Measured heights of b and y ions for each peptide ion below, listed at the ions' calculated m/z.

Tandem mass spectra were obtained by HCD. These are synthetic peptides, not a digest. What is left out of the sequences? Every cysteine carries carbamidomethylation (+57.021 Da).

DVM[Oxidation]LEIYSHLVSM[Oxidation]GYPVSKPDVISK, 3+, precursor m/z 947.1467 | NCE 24
147.113 [4] "y1" / 215.103 [5] "b2" / 234.145 [14] "y2" / 347.229 [5] "y3" / 362.138 [31] "b3" / 446.297 [7] "y4" / 475.222 [12] "b4" / 535.316 [47] "y10++" / 604.265 [19] "b5" / 645.359 [5] "y12++"
658.377 [14] "y6" / 658.831 [6] "b11++" / 717.349 [8] "b6" / 718.876 [4] "y13++" / 762.392 [13] "y14++" / 775.865 [3] "b13++" / 786.472 [5] "y7" / 804.376 [24] "b14++" / 811.927 [5] "y15++" / 868.469 [5] "y16++"
873.504 [12] "y8" / 880.412 [3] "b7" / 885.907 [6] "b15++" / 934.434 [3] "b16++" / 936.998 [6] "y17++" / 972.572 [5] "y9" / 980.514 [10] "y18++" / 1062.046 [24] "y19++" / 1069.625 [100] "y10" / 1104.503 [4] "b9"
1118.588 [19] "y20++" / 1183.109 [17] "y21++" / 1197.571 [3] "b21++" / 1217.587 [7] "b10" / 1239.651 [15] "y22++" / 1247.106 [2] "b22++" / 1289.710 [4] "y12" / 1303.648 [2] "b23++" / 1313.169 [6] "y23++" / 1316.656 [30] "b11"
1403.688 [4] "b12" / 1523.777 [3] "y14" / 1550.723 [2] "b13" / 1607.744 [6] "b14" / 1770.808 [10] "b15"

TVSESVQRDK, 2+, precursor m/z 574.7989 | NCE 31
147.113 [5] "y1" / 201.123 [70] "b2" / 288.155 [10] "b3" / 417.198 [2] "b4" / 418.241 [12] "y3" / 444.233 [2] "b8++" / 474.741 [2] "y8++" / 546.299 [14] "y4" / 645.368 [10] "y5" / 732.400 [32] "y6"
861.442 [12] "y7" / 887.458 [4] "b8" / 948.474 [100] "y8"

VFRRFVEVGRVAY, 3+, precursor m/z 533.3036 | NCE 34
182.081 [100] "y1" / 202.126 [3] "b3++" / 247.144 [6] "b2" / 253.118 [29] "y2" / 280.177 [39] "b4++" / 332.692 [7] "y6++" / 353.711 [12] "b5++" / 403.245 [12] "b3" / 467.767 [54] "b7++" / 508.288 [6] "y4"
517.301 [20] "b8++" / 545.811 [16] "b9++" / 559.346 [4] "b4" / 565.309 [77] "y5" / 598.333 [19] "y10++" / 664.378 [96] "y6" / 676.383 [6] "y11++" / 793.420 [62] "y7" / 892.489 [16] "y8" / 1039.557 [12] "y9"

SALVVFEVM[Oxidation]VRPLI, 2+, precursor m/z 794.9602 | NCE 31
159.076 [13] "b2" / 272.160 [100] "b3" / 371.229 [72] "b4" / 470.297 [13] "b5" / 498.340 [39] "y4" / 597.408 [15] "y5" / 617.366 [6] "b6" / 659.384 [4] "y11++" / 744.444 [24] "y6" / 746.408 [8] "b7"
843.512 [33] "y7" / 972.555 [38] "y8" / 1119.623 [86] "y9" / 1218.692 [58] "y10" / 1317.760 [6] "y11"

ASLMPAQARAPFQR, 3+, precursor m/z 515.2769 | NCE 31
159.076 [4] "b2" / 175.119 [3] "y1" / 272.160 [7] "b3" / 487.270 [1] "y8++" / 522.789 [3] "y9++" / 571.315 [100] "y10++" / 636.835 [30] "y11++" / 693.377 [18] "y12++" / 736.893 [5] "y13++"

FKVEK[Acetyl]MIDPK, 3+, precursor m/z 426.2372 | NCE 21
147.113 [4] "y1" / 236.642 [1] "y4++" / 244.166 [100] "y2" / 276.171 [7] "b2" / 302.162 [2] "y5++" / 337.697 [19] "b5++" / 359.193 [5] "y3" / 375.239 [2] "b3" / 387.215 [2] "y6++" / 403.217 [5] "b6++"
459.760 [3] "b7++" / 472.277 [14] "y4" / 501.270 [2] "y8++" / 504.282 [6] "b4" / 517.273 [21] "b8++" / 565.318 [7] "y9++" / 603.317 [13] "y5" / 674.387 [18] "b5" / 805.428 [23] "b6" / 918.512 [2] "b7"

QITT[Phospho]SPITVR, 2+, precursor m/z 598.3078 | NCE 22
175.119 [26] "y1" / 242.150 [37] "b2" / 274.187 [22] "y2" / 343.198 [6] "b3" / 375.235 [35] "y3" / 477.736 [33] "y8++" / 585.372 [100] "y5" / 611.244 [9] "b5" / 672.404 [34] "y6" / 853.418 [10] "y7"
954.466 [57] "y8"

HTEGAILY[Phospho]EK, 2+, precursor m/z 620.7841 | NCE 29
147.113 [36] "y1" / 239.114 [99] "b2" / 276.155 [18] "y2" / 368.156 [11] "b3" / 425.178 [2] "b4" / 496.215 [20] "b5" / 519.185 [60] "y3" / 552.255 [2] "y9++" / 609.299 [34] "b6" / 632.269 [54] "y4"
722.383 [30] "b7" / 745.353 [18] "y5" / 816.390 [8] "y6" / 873.412 [50] "y7" / 965.413 [23] "b8" / 1002.454 [62] "y8" / 1094.455 [24] "b9" / 1103.502 [100] "y9"

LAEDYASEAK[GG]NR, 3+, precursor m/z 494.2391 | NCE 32
175.119 [12] "y1" / 185.128 [38] "b2" / 266.154 [1] "y3++" / 289.162 [29] "y2" / 301.672 [6] "y4++" / 314.171 [5] "b3" / 366.193 [1] "y5++" / 409.709 [9] "y6++" / 429.198 [11] "b4" / 445.228 [5] "y7++"
526.760 [5] "y8++" / 531.300 [45] "y3" / 584.273 [3] "y9++" / 592.261 [11] "b5" / 602.337 [84] "y4" / 648.794 [2] "y10++" / 663.298 [3] "b6" / 684.313 [3] "y11++" / 731.379 [42] "y5" / 818.411 [100] "y6"
889.449 [51] "y7" / 1052.512 [11] "y8" / 1167.539 [8] "y9"

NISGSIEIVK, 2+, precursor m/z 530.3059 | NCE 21
147.113 [1] "y1" / 228.134 [39] "b2" / 246.181 [1] "y2" / 315.166 [3] "b3" / 473.284 [3] "y9++" / 688.424 [1] "y6" / 745.445 [12] "y7" / 832.477 [100] "y8"

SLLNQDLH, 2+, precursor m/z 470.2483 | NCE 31
156.077 [72] "y1" / 201.123 [91] "b2" / 269.161 [50] "y2" / 313.648 [3] "y5++" / 314.207 [6] "b3" / 370.190 [6] "y6++" / 384.188 [24] "y3" / 426.732 [2] "y7++" / 512.246 [23] "y4" / 556.309 [7] "b5"
626.289 [94] "y5" / 739.373 [100] "y6" / 852.457 [2] "y7"

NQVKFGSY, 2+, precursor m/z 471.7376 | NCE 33
182.081 [99] "y1" / 243.109 [52] "b2" / 269.113 [39] "y2" / 326.135 [6] "y3" / 342.177 [13] "b3" / 414.716 [1] "y7++" / 473.203 [23] "y4" / 601.298 [100] "y5" / 617.341 [2] "b5" / 674.362 [3] "b6"
700.366 [65] "y6" / 761.394 [2] "b7" / 828.425 [2] "y7"

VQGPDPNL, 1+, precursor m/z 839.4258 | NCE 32
228.134 [26] "b2" / 246.145 [7] "y2" / 285.156 [8] "b3" / 343.198 [100] "y3" / 458.225 [7] "y4" / 497.235 [17] "b5" / 555.277 [17] "y5" / 594.288 [6] "b6" / 612.299 [41] "y6" / 708.331 [6] "b7"